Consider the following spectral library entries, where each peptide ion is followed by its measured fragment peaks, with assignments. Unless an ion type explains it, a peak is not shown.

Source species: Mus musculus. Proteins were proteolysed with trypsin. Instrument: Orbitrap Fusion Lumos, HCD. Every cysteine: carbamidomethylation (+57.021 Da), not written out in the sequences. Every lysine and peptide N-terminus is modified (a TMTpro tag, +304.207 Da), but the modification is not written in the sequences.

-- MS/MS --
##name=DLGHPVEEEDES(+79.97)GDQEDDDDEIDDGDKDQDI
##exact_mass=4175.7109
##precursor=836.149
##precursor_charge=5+
"Ion m/z","RA","Ion"
"727.405","1.00","b4"
"898.399","0.80","b14-H3PO4^2"
"713.344","0.71","b10^2"
"655.830","0.46","b9^2"
"591.309","0.36","b8^2"
"364.206","0.31","b4^2"
"420.241","0.31","b1"
"590.346","0.30","b3"
"962.428","0.29","b15-H3PO4^2"
"231.061","0.28","int DD"
"720.384","0.28","int DGDK"
"526.788","0.27","b7^2"
"305.214","0.25","tag ion"
"244.092","0.24","int DQ"
"245.077","0.24","int ED"
"699.410","0.22","a4"
"548.336","0.21","int DK"
"840.886","0.20","b13-H3PO4^2"
"923.524","0.18","b6"
"247.129","0.18","y2"
"1026.950","0.17","b16-H3PO4^2"
"462.267","0.17","b6^2"
"777.865","0.17","b11^2"
"1324.616","0.16","y9"
"346.088","0.16","int DDD"
"461.115","0.15","int DDDD"
Match probability: 99%

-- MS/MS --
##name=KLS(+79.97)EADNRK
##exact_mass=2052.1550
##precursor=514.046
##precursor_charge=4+
"Ion m/z","RA","Ion"
"361.236","1.00","y3^2"
"489.552","0.82","parent-H3PO4^4"
"617.868","0.52","b6-H3PO4^2"
"489.803","0.34","parent-H3PO4^4 isotope"
"305.214","0.14","tag ion"
"451.320","0.14","y1"
"454.268","0.11","y5^2"
"524.836","0.09","b4-H3PO4^2"
"369.262","0.07","b1^2"
Match probability: 99%

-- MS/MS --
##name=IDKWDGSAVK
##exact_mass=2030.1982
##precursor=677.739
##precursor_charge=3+
"Ion m/z","RA","Ion"
"451.320","1.00","y1"
"765.478","0.50","y5"
"633.870","0.45","b5^2"
"305.214","0.44","tag ion"
"533.325","0.37","b2"
"418.298","0.27","b1"
"550.388","0.23","y2"
"741.415","0.16","b8^2"
Match probability: 99%

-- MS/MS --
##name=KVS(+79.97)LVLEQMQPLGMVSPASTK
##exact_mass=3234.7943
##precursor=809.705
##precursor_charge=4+
"Ion m/z","RA","Ion"
"793.463","1.00","b8^2"
"807.488","0.93","y5"
"744.474","0.88","b8-H3PO4^2"
"608.370","0.75","b5^2"
"451.320","0.72","y1"
"639.399","0.66","y3"
"268.165","0.63","int PLG"
"874.023","0.59","b10-H3PO4^2"
"559.383","0.56","b5-H3PO4^2"
"615.924","0.54","b6-H3PO4^2"
"894.520","0.51","y6"
"729.434","0.50","b7^2"
"923.012","0.49","b10^2"
"680.445","0.49","b7-H3PO4^2"
"664.913","0.44","b6^2"
"183.149","0.40","int PL-CO"
"552.367","0.37","y2"
"710.436","0.35","y4"
"509.849","0.32","b4-H3PO4^2"
"305.214","0.30","tag ion"
"858.983","0.27","b9^2"
"404.248","0.20","y5^2"
"169.097","0.20","int PA"
"211.144","0.20","int PL"
"453.306","0.19","b3-H3PO4^2"
"187.107","0.15","int VS"
Match probability: 99%

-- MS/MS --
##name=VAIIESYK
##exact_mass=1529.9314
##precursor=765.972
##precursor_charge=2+
"Ion m/z","RA","Ion"
"451.320","1.00","y1"
"305.214","0.50","tag ion"
"404.283","0.45","b1"
"475.320","0.43","b2"
"588.404","0.43","b3"
"701.415","0.27","y3"
"830.457","0.25","y4"
"943.542","0.21","y5"
"701.489","0.21","b4"
"830.530","0.21","b5"
"1127.662","0.19","y7"
"376.288","0.17","a1"
"136.076","0.16","imm. Y"
"560.409","0.11","a3"
"614.383","0.11","y2"
Match probability: 99%